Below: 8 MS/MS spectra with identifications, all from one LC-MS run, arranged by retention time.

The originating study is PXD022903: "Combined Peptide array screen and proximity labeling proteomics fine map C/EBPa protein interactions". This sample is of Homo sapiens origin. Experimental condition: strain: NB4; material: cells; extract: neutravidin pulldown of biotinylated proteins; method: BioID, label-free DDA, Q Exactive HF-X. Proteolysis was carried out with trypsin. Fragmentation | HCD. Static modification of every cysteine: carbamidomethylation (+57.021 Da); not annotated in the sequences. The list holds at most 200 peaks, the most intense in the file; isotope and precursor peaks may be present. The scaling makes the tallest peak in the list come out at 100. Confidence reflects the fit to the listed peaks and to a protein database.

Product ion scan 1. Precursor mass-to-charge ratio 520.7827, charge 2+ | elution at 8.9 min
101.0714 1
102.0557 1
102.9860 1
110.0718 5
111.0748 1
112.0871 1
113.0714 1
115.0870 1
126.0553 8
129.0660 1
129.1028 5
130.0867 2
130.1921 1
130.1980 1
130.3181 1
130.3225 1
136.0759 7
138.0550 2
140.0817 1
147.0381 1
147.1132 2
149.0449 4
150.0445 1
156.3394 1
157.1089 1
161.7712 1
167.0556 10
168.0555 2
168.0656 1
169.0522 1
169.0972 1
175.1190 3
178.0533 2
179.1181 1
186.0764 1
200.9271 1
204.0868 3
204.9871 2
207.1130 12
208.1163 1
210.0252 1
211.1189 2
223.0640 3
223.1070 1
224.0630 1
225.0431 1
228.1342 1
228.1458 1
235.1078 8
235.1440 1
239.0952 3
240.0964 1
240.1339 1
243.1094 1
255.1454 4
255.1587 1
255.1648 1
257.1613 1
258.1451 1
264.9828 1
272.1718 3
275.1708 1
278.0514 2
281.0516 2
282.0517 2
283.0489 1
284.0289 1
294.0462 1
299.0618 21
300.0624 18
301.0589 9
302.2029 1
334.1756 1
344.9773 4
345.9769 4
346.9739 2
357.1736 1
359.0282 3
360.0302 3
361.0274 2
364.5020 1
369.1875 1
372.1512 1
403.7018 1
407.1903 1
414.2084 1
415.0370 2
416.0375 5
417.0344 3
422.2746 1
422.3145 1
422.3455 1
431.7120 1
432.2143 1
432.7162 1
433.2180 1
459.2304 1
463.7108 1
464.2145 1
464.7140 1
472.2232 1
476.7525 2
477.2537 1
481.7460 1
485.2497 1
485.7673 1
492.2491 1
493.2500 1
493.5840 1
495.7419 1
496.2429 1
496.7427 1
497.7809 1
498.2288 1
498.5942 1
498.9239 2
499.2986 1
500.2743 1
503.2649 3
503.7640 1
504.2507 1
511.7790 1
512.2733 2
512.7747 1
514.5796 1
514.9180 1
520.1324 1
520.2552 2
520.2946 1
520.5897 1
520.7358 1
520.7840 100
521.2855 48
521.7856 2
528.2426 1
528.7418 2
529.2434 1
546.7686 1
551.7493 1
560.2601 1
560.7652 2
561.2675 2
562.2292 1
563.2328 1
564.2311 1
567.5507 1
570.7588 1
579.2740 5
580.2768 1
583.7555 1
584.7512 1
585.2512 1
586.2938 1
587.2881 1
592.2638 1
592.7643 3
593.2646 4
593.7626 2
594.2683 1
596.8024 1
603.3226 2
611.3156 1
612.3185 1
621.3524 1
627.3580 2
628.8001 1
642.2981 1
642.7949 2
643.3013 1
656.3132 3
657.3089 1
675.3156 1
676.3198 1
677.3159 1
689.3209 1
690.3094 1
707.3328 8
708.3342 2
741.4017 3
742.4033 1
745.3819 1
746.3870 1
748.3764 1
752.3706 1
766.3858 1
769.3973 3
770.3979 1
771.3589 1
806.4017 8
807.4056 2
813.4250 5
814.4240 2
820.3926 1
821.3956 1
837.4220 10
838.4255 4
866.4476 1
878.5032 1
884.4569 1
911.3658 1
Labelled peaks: imm. Q at 101.0714 | imm. E at 102.0557 | imm. R-17 at 112.0871 | y1-18 at 157.1089 | y1 at 175.1190 | b2-17 at 211.1189 | b2 at 228.1458 | y2-17 at 255.1454 | y2 at 272.1718 | b4 at 414.2084 | y8-17(2+) at 476.7525 | y8-17(2+) M+1 at 477.2537 | y4 at 499.2986 | prec-18(2+) at 511.7790 | prec-17(2+) at 512.2733 | prec-17(2+) M+1 at 512.7747 | prec(2+) at 520.7840 | prec(2+) M+1 at 521.2855 | prec(2+) M+2 at 521.7856 | y5 at 627.3580 | b6 at 656.3132 | a7 at 741.4017 | a7 M+1 at 742.4033 | b7-17 at 752.3706 | b7 at 769.3973 | b7 M+1 at 770.3979 | y7 at 813.4250 | y7 M+1 at 814.4240 | b8 at 866.4476
Assignment: ARGEQNIPR
ID confidence: probable, 90%
Modified residues: none | Formula: C42H73N17O14 | Precursor mass error: -1.4 ppm | Explained intensity: 39%

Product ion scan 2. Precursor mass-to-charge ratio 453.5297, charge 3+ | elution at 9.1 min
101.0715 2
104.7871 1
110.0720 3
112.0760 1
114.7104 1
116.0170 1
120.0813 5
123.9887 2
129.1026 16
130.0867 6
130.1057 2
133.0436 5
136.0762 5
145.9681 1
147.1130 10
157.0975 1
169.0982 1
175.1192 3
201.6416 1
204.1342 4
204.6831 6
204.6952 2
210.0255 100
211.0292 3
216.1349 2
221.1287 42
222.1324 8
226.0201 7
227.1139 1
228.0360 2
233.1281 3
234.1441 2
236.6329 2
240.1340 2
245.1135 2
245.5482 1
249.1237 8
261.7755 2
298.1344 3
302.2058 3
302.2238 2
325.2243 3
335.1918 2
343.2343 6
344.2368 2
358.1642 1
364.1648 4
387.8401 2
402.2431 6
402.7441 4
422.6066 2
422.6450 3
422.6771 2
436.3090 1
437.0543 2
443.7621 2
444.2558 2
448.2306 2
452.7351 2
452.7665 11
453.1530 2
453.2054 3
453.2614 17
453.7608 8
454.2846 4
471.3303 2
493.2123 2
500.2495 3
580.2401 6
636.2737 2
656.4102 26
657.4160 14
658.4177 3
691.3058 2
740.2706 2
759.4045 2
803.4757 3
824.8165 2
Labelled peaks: y1-18 at 129.1026 | y1-17 at 130.0867 | y1-18 M+1 at 130.1057 | imm. C(cam) at 133.0436 | imm. Y at 136.0762 | y1 at 147.1130 | b3-18(2+) at 169.0982 | y2 at 204.1342 | b2-18 at 240.1340 | y3 at 364.1648 | y4 at 493.2123 | b4-18 at 500.2495 | y5 at 580.2401 | y6 at 740.2706
Assignment: EKPYTCSECGK
ID confidence: probable, 90%
Modified residues: only the fixed ones | Formula: C55H87N15O21S2 | Precursor mass error: +2.2 ppm | Explained intensity: 16%
Likely interfering peptide: TFGQKPVK, 2+, precursor 452.77. Ions: b2 at 249.1237 | y3 at 343.2343 | y4 at 471.3303 | y6 at 656.4102 | y7 at 803.4757

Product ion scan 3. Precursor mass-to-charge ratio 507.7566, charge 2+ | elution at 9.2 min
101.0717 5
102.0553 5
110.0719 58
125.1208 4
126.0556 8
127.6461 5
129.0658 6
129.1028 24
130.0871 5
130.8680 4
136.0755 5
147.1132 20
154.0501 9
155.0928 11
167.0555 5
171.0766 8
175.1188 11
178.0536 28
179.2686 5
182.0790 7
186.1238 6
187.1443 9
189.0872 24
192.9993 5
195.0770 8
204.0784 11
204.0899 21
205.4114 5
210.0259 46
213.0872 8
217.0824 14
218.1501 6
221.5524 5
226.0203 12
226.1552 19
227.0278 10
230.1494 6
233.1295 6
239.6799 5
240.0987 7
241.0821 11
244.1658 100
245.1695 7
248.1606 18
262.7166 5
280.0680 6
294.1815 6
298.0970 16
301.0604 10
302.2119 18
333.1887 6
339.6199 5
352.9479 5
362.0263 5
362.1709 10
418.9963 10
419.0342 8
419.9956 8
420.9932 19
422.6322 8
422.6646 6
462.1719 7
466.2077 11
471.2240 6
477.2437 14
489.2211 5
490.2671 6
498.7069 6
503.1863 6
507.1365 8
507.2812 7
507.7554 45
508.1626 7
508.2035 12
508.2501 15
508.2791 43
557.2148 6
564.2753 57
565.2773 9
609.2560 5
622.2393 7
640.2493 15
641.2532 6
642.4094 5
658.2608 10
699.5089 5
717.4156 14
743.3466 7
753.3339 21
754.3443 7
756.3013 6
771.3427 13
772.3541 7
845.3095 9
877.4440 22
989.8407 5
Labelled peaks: imm. H at 110.0719 | y1-18 at 129.1028 | y1-17 at 130.0871 | y1 at 147.1132 | y2-18 at 226.1552 | y2 at 244.1658 | y2 M+1 at 245.1695 | b2 at 298.0970 | prec(2+) at 507.7554 | b5 at 557.2148 | b6-18 at 640.2493 | b6-18 M+1 at 641.2532 | b6 at 658.2608 | y7 at 717.4156 | a7 at 743.3466 | b7-18 at 753.3339 | b7-18 M+1 at 754.3443 | b7 at 771.3427 | y8 at 877.4440
Assignment: HCTASTLPK
ID confidence: secure, 99%
Modified residues: only the fixed ones | Formula: C42H71N13O14S | Precursor mass error: +2.2 ppm | Explained intensity: 35%

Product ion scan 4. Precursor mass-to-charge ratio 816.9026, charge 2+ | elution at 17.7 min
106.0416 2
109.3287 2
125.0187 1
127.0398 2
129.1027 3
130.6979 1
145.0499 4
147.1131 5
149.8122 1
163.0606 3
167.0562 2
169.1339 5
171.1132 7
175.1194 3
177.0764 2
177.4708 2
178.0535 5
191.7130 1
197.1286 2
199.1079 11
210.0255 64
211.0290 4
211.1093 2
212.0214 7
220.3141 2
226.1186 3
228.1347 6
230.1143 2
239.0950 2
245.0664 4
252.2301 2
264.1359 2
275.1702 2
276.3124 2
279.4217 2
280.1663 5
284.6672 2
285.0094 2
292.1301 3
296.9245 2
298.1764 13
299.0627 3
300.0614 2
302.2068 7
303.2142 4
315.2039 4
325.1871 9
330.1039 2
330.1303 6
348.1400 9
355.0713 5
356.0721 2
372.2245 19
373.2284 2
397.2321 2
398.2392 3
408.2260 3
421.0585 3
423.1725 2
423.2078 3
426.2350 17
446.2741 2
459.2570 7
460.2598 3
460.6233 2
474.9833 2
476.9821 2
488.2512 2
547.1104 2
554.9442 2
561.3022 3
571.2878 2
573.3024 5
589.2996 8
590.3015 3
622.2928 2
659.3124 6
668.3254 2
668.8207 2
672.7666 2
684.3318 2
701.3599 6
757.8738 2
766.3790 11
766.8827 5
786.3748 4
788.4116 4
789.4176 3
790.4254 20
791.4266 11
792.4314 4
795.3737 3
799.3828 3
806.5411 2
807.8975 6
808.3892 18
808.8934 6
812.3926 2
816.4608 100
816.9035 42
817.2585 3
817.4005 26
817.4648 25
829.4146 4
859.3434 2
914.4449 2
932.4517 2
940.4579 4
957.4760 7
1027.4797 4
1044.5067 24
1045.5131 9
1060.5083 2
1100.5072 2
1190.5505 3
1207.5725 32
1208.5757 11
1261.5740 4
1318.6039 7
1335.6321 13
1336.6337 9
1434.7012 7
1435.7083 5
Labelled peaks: y1-18 at 129.1027 | y1 at 147.1131 | int(PV-28) at 169.1339 | a2 at 171.1132 | int(PV) at 197.1286 | b2 at 199.1079 | int(PQ) at 226.1186 | int(VQ) at 228.1347 | int(QY-28) at 264.1359 | y2 at 275.1702 | b3-18 at 280.1663 | int(QY) at 292.1301 | b3 at 298.1764 | int(PVQ) at 325.1871 | y3 at 372.2245 | y3 M+1 at 373.2284 | a4 at 398.2392 | b4-18 at 408.2260 | b4 at 426.2350 | y4 at 459.2570 | y4 M+1 at 460.2598 | int(PVQY) at 488.2512 | a5 at 561.3022 | b5-18 at 571.2878 | y5 at 573.3024 | b5 at 589.2996 | b5 M+1 at 590.3015 | y11(2+) at 668.3254 | y6-17 at 684.3318 | y6 at 701.3599 | y13-17(2+) at 757.8738 | y13(2+) at 766.3790 | y13(2+) M+1 at 766.8827 | b7-18 at 786.3748 | prec-18(2+) at 807.8975 | prec-17(2+) at 808.3892 | prec-17(2+) M+1 at 808.8934 | y7-17 at 812.3926 | prec(2+) at 816.9035 | prec(2+) M+1 at 817.4005 | y7 at 829.4146 | b8-18 at 914.4449 | b8 at 932.4517 | y8-17 at 940.4579 | y8 at 957.4760 | y9-17 at 1027.4797 | y9 at 1044.5067 | y9 M+1 at 1045.5131 | b9 at 1060.5083 | y10-17 at 1190.5505 | y10 at 1207.5725 | y10 M+1 at 1208.5757 | b11 at 1261.5740 | y11-17 at 1318.6039 | y11 at 1335.6321 | y11 M+1 at 1336.6337 | y12 at 1434.7012 | y12 M+1 at 1435.7083
Assignment: TPVQYSQQQNSPQK
ID confidence: secure, 99%
Modified residues: none | Formula: C69H109N21O25 | Precursor mass error: +0.2 ppm | Explained intensity: 52%

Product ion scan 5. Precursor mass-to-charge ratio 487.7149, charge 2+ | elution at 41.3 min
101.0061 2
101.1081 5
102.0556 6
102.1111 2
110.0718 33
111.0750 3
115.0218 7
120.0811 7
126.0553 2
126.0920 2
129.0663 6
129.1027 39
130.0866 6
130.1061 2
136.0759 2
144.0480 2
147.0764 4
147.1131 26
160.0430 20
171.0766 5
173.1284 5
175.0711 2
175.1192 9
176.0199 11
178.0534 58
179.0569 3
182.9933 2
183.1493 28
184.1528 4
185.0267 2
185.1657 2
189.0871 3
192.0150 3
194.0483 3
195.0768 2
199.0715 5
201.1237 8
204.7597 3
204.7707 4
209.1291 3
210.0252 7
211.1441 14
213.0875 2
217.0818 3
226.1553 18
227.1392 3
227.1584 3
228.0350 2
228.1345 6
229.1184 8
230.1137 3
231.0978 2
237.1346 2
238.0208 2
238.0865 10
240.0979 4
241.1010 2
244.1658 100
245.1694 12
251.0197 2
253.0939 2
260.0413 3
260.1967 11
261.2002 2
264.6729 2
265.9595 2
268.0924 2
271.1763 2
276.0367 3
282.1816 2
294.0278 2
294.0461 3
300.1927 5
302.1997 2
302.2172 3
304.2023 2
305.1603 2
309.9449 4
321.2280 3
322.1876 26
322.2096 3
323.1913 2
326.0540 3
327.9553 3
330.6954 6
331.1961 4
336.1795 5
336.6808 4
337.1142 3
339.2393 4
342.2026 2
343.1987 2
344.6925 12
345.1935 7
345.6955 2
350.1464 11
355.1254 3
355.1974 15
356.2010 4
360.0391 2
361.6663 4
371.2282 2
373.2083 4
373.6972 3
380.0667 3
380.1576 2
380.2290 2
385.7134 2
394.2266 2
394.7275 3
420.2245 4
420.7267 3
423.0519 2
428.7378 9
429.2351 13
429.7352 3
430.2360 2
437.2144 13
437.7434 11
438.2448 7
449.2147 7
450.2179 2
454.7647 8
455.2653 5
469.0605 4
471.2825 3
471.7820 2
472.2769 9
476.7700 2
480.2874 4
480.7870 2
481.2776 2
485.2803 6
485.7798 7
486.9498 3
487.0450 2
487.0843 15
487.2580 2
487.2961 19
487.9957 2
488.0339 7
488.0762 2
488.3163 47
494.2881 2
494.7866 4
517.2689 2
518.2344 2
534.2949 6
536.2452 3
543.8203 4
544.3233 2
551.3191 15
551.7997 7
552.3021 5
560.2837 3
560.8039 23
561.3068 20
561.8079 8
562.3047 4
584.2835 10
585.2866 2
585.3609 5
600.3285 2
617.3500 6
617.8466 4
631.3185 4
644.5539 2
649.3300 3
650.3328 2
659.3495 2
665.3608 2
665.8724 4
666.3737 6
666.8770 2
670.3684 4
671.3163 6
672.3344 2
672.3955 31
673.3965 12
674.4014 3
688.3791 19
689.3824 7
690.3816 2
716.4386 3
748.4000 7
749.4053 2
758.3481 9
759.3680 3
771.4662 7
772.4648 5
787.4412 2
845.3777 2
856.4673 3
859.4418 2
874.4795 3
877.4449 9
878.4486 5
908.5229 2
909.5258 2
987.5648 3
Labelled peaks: a1 at 102.0556 | imm. F at 120.0811 | y1 at 175.1192 | a2 at 189.0871 | b2-18 at 199.0715 | b2 at 217.0818 | y2-17 at 305.1603 | y2 at 322.1876 | y2 M+1 at 323.1913 | y3 at 437.2144 | y4 at 584.2835 | y4 M+1 at 585.2866 | y5 at 671.3163 | y6 at 758.3481 | y7 at 845.3777
Assignment: ESSSFDFR
ID confidence: probable, 90%
Modified residues: none | Formula: C42H59N11O16 | Precursor mass error: +1.2 ppm | Explained intensity: 8%
Likely interfering peptide: KPLPDHVSIVEPK, 3+, precursor 486.95. Ions: y1 at 147.1131 | b2 at 226.1553 | y2 at 244.1658 | b3 at 339.2393 | y3 at 373.2083 | y4 at 472.2769 | b5 at 551.3191 | y5 at 585.3609 | y6 at 672.3955 | b6 at 688.3791 | y7 at 771.4662 | b8 at 874.4795 | y8 at 908.5229 | b9 at 987.5648

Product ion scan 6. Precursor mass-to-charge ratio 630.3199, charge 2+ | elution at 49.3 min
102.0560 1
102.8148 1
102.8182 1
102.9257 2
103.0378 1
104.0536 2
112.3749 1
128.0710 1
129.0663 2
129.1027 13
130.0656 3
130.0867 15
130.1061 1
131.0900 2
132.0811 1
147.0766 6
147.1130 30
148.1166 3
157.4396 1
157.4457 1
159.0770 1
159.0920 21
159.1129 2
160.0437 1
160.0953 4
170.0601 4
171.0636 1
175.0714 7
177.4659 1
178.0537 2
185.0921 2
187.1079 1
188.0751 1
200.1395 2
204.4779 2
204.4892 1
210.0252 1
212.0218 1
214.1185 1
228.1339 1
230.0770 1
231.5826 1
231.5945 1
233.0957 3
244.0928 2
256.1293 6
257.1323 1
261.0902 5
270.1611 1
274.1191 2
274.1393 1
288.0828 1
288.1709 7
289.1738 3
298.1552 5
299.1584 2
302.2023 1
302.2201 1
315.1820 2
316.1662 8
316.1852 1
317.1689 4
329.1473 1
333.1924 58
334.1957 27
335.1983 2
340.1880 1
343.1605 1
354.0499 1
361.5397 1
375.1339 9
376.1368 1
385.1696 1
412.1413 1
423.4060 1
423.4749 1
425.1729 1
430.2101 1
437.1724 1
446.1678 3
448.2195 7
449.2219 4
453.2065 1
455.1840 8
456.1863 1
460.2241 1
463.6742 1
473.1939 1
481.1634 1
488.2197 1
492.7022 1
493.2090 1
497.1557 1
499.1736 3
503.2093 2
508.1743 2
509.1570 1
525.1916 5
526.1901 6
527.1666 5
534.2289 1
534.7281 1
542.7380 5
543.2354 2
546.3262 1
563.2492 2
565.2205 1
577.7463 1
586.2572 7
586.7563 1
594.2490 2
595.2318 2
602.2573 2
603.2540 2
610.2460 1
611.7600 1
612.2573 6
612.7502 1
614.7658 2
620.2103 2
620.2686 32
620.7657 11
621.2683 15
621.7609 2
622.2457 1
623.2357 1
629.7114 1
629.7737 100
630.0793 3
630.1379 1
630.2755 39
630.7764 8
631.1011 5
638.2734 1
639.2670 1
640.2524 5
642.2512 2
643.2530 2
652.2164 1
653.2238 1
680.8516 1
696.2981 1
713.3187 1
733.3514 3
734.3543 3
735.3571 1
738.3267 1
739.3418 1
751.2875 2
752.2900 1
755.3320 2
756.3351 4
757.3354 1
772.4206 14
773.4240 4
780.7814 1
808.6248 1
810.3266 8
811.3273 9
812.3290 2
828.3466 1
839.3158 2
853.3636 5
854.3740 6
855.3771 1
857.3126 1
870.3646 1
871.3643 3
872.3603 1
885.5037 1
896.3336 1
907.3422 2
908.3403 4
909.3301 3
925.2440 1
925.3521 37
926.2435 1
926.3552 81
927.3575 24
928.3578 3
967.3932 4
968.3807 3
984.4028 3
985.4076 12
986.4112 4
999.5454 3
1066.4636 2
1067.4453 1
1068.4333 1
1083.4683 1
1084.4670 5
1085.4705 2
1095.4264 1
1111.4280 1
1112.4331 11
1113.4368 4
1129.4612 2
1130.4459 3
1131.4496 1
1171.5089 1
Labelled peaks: imm. E at 102.0560 | imm. M at 104.0536 | y1-18 at 129.1027 | y1-17 at 130.0867 | y1-18 M+1 at 130.1061 | y1-17 M+1 at 131.0900 | y1 at 147.1130 | y1 M+1 at 148.1166 | y2-18 at 200.1395 | a2 at 233.0957 | b2 at 261.0902 | b3 at 375.1339 | b3 M+1 at 376.1368 | a4 at 460.2241 | b4 at 488.2197 | y5 at 546.3262 | b6-18 at 696.2981 | y7 at 772.4206 | y7 M+1 at 773.4240 | y8 at 885.5037 | y9 at 999.5454
Assignment: MENLPEINTAK
ID confidence: probable, 90%
Modified residues: none | Formula: C53H90N14O19S | Precursor mass error: +2.0 ppm | Explained intensity: 12%

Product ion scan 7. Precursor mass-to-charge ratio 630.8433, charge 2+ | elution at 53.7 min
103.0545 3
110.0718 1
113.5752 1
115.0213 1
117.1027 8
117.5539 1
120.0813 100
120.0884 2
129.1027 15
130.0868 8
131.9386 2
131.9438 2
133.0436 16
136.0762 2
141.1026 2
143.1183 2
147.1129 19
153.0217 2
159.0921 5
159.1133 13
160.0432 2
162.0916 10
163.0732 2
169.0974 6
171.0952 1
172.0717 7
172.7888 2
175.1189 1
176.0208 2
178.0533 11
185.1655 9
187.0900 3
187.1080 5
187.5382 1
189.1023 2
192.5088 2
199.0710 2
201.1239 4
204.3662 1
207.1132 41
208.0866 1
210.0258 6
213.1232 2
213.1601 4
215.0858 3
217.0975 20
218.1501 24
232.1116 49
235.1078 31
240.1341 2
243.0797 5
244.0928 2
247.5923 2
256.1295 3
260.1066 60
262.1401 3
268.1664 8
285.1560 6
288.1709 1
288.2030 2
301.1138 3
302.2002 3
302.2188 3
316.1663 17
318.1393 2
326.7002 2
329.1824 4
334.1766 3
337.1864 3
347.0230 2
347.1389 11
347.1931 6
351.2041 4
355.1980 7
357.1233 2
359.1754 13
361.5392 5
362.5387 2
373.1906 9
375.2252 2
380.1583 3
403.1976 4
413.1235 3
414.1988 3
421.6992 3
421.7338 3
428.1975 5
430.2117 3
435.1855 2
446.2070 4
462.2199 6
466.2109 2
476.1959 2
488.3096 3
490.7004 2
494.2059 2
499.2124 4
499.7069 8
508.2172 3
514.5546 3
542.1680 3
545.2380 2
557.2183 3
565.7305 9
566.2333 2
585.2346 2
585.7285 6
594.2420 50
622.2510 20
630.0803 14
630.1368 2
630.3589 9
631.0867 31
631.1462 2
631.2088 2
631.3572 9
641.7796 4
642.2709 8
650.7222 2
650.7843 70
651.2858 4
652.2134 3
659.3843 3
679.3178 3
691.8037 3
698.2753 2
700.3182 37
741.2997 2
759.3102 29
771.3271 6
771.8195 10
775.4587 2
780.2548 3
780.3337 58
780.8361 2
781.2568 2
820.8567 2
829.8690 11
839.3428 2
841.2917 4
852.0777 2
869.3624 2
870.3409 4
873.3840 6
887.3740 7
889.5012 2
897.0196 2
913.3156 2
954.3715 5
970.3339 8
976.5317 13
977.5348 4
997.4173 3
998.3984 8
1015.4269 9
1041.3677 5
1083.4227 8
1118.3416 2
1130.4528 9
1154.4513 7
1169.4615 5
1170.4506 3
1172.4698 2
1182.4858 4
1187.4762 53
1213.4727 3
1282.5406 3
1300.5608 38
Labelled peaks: y1-18 at 129.1027 | y1-17 at 130.0868 | y1 at 147.1129 | b2 at 172.0717 | y2 at 262.1401 | b3 at 285.1560 | y3 at 375.2252 | y4 at 488.3096 | y7 at 775.4587 | y8 at 889.5012 | y9 at 976.5317 | y9 M+1 at 977.5348
Assignment: NGLSNSSILLDK
ID confidence: probable, 90%
Modified residues: none | Formula: C53H93N15O20 | Precursor mass error: -0.1 ppm | Explained intensity: 6%
Likely interfering peptide: FSVCVLGDQQHCDEAK, 3+, precursor 631.61. Ions: y2 at 218.1501 | b2 at 235.1078 | b3 at 334.1766 | y3 at 347.1931 | y4 at 462.2199 | b4 at 494.2059 | y5 at 622.2510 | y6 at 759.3102 | y7 at 887.3740 | y8 at 1015.4269 | y9 at 1130.4528 | y10 at 1187.4762 | y11 at 1300.5608

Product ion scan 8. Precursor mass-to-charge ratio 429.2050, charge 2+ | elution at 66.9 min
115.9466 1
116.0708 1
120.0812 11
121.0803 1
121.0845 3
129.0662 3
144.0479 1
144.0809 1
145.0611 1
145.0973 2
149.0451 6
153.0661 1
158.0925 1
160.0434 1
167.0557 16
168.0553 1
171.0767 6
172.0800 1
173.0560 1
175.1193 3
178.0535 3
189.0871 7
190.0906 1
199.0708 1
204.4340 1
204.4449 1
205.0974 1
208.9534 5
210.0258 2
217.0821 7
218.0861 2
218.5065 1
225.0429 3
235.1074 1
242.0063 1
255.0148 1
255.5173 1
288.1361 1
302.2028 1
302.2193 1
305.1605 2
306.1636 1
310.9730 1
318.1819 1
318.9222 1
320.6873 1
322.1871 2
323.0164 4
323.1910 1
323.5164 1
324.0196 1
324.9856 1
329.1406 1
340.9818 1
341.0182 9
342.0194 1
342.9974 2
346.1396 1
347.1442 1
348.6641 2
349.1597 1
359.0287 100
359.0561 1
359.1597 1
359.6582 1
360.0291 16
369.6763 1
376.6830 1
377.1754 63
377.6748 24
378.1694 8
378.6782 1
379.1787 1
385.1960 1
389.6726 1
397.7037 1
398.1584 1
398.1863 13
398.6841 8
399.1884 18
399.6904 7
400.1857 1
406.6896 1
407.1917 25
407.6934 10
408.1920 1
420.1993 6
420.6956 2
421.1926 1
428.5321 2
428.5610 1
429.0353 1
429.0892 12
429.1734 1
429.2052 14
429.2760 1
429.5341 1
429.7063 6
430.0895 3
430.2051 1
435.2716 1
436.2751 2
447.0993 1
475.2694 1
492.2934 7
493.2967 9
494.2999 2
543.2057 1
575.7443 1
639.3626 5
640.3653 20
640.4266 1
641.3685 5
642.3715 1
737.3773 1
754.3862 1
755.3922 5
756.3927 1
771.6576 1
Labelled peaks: imm. F at 120.0812 | imm. F M+1 at 121.0845 | y1-17 at 158.0925 | y1 at 175.1193 | y2-17 at 305.1605 | y2 at 322.1871 | prec-18(2+) at 420.1993 | prec-17(2+) at 420.6956 | prec(2+) at 429.2052 | prec(2+) M+1 at 429.7063 | prec(2+) M+2 at 430.2051 | y3 at 435.2716 | y4-17 at 475.2694 | y4 at 492.2934
Assignment: M(ox)AM(ox)GLFR
ID confidence: probable, 90%
Modified residues: oxidation on M1 and oxidation on M3 | Formula: C36H60N10O10S2 | Precursor mass error: +2.2 ppm | Explained intensity: 11%